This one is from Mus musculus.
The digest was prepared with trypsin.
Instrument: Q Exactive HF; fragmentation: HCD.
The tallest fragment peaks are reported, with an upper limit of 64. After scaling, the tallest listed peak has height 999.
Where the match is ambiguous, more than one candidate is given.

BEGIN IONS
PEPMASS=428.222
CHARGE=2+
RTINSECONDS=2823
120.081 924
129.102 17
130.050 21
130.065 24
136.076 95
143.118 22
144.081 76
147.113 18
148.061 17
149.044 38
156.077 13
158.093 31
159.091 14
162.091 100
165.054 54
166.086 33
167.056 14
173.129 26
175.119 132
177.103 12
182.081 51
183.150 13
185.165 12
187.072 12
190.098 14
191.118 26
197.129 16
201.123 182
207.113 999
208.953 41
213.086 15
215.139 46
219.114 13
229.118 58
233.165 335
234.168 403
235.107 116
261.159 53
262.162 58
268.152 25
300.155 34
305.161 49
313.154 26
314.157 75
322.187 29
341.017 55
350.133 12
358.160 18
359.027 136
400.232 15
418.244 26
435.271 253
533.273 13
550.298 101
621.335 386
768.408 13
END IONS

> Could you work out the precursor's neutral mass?
It is 854.429 Da, since (m/z − 1.00728) × 2 gives that value.

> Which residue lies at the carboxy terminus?
Arginine, R.

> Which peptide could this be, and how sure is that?
1) SFADLFR 0.99

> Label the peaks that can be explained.
  120.081 imm(F)
  158.093 y1-NH3
  175.119 y1
  187.072 internal-AD
  191.118 internal-FA-CO
  201.123 internal-DL-CO
  207.113 a2
  219.114 internal-FA
  229.118 internal-DL
  233.165 internal-LF-CO
  235.107 b2
  261.159 internal-LF
  300.155 internal-ADL
  305.161 y2-NH3
  322.187 y2
  418.244 y3-NH3
  435.271 y3
  533.273 y4-NH3
  550.298 y4
  621.335 y5
  768.408 y6

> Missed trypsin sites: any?
Missed cleavages: none.

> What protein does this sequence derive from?
Ras and Rab interactor 2 (Rin2, Q9D684), residues 164 to 170 (other genes whose proteins hold it: 1).

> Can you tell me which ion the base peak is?
Assignment for m/z 207.113: a2, i.e. the first 2 residues (SF), charge 1+, minus CO.

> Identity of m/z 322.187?
m/z 322.187, ion y2, the last 2 residues (FR), charge 1+.